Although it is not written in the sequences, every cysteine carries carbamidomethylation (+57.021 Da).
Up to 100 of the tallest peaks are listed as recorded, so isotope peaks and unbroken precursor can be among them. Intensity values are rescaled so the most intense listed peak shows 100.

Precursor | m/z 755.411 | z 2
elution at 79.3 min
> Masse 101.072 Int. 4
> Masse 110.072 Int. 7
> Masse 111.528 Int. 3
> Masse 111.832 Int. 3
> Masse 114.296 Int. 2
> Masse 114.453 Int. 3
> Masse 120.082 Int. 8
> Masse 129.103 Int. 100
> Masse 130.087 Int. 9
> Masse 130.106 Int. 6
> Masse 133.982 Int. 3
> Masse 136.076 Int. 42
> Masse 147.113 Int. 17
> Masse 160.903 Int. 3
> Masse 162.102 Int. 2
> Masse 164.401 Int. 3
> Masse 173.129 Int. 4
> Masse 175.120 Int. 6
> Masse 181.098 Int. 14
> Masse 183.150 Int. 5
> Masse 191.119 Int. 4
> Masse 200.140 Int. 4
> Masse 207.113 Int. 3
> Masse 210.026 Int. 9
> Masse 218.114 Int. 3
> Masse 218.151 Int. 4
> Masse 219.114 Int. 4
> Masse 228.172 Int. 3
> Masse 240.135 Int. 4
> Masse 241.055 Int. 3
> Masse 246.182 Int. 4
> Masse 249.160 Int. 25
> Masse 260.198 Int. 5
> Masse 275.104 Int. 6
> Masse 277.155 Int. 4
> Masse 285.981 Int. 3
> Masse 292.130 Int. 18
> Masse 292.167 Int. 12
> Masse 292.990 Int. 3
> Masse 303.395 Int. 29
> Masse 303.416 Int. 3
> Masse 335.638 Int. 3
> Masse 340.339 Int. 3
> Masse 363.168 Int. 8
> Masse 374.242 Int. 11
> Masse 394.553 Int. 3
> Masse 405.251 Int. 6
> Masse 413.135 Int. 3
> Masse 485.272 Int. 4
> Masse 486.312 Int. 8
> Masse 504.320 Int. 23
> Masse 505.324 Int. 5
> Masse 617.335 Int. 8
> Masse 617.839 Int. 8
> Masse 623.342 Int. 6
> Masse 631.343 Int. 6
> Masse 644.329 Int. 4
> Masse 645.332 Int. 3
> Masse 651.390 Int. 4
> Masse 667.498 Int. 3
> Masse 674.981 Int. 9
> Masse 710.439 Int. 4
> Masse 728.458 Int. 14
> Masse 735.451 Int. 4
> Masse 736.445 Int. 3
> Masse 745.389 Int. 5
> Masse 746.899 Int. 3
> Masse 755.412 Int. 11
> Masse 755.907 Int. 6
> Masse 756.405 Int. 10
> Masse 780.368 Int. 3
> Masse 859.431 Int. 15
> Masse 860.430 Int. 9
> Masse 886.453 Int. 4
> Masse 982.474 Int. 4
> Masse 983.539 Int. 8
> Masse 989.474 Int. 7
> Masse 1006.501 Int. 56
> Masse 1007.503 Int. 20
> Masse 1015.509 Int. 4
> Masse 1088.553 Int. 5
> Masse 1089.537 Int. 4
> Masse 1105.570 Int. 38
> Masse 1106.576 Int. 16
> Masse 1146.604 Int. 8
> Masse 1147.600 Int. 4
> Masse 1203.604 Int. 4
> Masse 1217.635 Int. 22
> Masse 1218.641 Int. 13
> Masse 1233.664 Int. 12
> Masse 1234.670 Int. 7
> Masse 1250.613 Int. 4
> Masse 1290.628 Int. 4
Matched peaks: 147.11 y1 +K, 260.20 y2 +L, 374.24 y3 +N, 631.34 y5 +EQ, 745.39 y6 +N, 859.43 y7 +N, 1006.50 y8 +F, 1105.57 y9 +V, 1233.66 y10 +K, 617.34 y10(2+), 277.16 b2 +LY, 405.25 b3 +K, 504.32 b4 +V, 651.39 b5 +F, 1250.61 b10, 129.10 y1-18, 130.09 y1-17, 485.27 y4-17, 989.47 y8-17, 486.31 b4-18, 249.16 a2, 746.90 p-17(2+), 755.41 p(2+), 228.17 KV internal, 292.17 YK internal, 101.07 imm. Q, 120.08 imm. F, 136.08 imm. Y, 130.11 y1-18 13C, 505.32 b4 13C, 617.84 y10(2+) 13C, 755.91 p(2+) 13C, 756.41 p(2+) 13C2, 860.43 y7 13C, 1007.50 y8 13C, 1106.58 y9 13C, 1234.67 y10 13C
Top hit: LYKVFNNEQNLK
Assignment confidence: 0.99
Alternatives: nothing close
PTMs: none
Chemical formula: C69H108N18O20
Calculated mass: 1508.7987 Da
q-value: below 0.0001
Precursor neutral mass: 1508.807 Da

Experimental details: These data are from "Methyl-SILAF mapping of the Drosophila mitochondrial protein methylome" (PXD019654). Sample from Drosophila melanogaster. For digestion, trypsin was used. Frag. method: HCD.